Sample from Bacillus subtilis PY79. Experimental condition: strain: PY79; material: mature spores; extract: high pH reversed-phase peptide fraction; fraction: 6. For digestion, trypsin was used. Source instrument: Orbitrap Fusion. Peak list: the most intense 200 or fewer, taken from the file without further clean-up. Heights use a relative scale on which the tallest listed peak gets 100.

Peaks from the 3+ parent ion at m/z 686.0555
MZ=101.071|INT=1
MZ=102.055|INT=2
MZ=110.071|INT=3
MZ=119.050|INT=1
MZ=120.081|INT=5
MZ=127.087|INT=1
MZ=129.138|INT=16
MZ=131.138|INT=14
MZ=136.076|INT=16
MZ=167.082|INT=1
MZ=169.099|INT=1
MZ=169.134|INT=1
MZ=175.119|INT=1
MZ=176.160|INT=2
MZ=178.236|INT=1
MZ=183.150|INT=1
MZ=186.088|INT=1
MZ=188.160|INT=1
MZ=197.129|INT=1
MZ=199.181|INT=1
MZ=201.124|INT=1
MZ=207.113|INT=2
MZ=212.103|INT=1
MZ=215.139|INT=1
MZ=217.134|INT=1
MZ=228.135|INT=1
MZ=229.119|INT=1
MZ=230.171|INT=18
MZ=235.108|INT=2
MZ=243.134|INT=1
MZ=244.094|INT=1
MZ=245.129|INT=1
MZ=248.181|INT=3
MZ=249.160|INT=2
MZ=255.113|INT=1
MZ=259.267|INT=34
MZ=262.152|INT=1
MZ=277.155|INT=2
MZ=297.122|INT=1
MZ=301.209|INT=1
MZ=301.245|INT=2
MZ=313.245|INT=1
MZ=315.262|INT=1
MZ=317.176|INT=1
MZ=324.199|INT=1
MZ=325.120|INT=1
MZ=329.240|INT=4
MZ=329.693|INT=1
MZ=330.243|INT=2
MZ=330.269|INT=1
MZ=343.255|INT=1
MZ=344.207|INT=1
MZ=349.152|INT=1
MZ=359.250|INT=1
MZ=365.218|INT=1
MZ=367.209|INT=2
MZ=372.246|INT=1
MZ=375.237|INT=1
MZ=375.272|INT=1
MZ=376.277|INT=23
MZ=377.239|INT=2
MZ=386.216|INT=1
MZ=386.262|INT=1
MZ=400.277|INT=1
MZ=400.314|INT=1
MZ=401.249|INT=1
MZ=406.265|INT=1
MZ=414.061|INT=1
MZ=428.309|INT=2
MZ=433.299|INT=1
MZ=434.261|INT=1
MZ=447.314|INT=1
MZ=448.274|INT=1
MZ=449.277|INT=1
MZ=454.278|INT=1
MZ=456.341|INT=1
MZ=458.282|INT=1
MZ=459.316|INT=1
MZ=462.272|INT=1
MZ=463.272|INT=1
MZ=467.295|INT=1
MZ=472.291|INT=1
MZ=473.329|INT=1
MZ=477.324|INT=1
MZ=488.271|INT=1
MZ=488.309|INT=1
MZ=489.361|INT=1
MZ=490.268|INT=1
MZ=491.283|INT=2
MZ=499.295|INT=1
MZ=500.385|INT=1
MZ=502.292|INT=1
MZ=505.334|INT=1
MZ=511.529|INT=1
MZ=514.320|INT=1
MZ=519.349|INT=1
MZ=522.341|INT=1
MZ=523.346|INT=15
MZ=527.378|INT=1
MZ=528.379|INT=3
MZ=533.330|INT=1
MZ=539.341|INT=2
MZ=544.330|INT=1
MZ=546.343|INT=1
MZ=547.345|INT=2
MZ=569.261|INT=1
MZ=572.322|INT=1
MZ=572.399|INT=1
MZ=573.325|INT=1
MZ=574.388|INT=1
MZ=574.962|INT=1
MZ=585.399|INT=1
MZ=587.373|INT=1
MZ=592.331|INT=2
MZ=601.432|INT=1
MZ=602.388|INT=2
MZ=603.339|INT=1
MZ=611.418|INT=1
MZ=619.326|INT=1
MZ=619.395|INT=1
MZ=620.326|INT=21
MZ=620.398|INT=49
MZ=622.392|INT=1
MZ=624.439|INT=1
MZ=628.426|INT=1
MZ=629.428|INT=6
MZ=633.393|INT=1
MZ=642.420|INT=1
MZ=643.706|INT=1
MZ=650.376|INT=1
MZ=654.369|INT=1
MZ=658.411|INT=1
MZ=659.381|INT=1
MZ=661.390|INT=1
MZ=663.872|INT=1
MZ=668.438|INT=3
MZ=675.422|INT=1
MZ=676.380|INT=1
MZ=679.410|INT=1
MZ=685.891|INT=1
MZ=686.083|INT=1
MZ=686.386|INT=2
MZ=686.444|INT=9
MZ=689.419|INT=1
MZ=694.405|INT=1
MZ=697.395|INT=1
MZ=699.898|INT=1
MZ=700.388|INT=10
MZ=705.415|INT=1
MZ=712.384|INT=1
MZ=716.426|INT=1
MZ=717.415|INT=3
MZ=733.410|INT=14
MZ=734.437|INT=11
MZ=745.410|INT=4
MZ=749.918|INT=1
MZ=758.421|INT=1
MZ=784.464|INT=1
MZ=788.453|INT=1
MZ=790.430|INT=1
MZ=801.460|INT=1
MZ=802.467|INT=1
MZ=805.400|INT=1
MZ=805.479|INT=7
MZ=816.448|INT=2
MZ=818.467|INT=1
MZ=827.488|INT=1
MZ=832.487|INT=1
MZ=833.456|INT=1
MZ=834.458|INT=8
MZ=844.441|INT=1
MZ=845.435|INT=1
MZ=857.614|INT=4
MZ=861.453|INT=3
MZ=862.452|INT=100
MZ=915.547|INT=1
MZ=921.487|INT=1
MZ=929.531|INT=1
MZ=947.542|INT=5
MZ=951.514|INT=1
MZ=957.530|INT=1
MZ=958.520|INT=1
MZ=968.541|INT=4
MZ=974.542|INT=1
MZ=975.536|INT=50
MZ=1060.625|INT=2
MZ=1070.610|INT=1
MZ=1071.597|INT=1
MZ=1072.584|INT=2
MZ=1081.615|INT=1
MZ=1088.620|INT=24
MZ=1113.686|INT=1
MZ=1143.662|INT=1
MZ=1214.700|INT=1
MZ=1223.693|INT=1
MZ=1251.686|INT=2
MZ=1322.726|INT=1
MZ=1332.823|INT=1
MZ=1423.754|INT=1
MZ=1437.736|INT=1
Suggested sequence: [+229.1629]-FNELEILYANPFK[+229.1629] (very strong)
Modified residues: a TMT 6/10/11-plex tag on the N-terminus and a TMT 6/10/11-plex tag on K13 | Calculated mass: 2055.1447 Da | Matched intensity: 70% | Bonds covered: 12 of 12 | Protein match: Sodium, potassium, lithium and rubidium/H(+) antiporter (nhaK, O32212) | Protein positions: 518-530 | Organism: Bacillus subtilis | Measured neutral mass: 2055.145 Da | Residues the ladder does not order: none
Peak annotations: y1 376.28, y2 523.35, y3 620.40, y4 734.44, y5 805.48, y6 968.54, b1 377.24, b2 491.28, b3 620.33, b4 733.41, b5 862.45, b6 975.54, b7 1088.62, b8 1251.69, b9 1322.73, y1-NH3 359.25, y2-H2O 505.33, y3-H2O 602.39, y4-H2O 716.43, y4-NH3 717.42, y5-NH3 788.45, y6-NH3 951.51, b5-H2O 844.44, b6-H2O 957.53, b7-H2O 1070.61, b7-NH3 1071.60, a3 592.33, a4 705.42, a5 834.46, a6 947.54, a7 1060.63, a8 1223.69, int. AN 186.09, int. YA-CO 207.11, int. NP 212.10, int. EL-CO 215.14, int. PF-CO 217.13, int. YA 235.11, int. EL 243.13, int. NE 244.09, int. PF 245.13, int. LY-CO 249.16, int. LY 277.16, int. YAN 349.15, imm(E) 102.06, imm(F) 120.08, imm(Y) 136.08, tag ion 230.17, reporter 129.14, reporter 131.14
Probable second peptide in the scan: [+229.1629]-GFIPASLVEAHFVEDFTDYK[+229.1629], charge 4, m/z 686.61; its peaks: b2 434.26, y2 539.34, b3 547.35, y3 654.37, b6 802.47, b7 915.55, b9 1143.66, b10 1214.70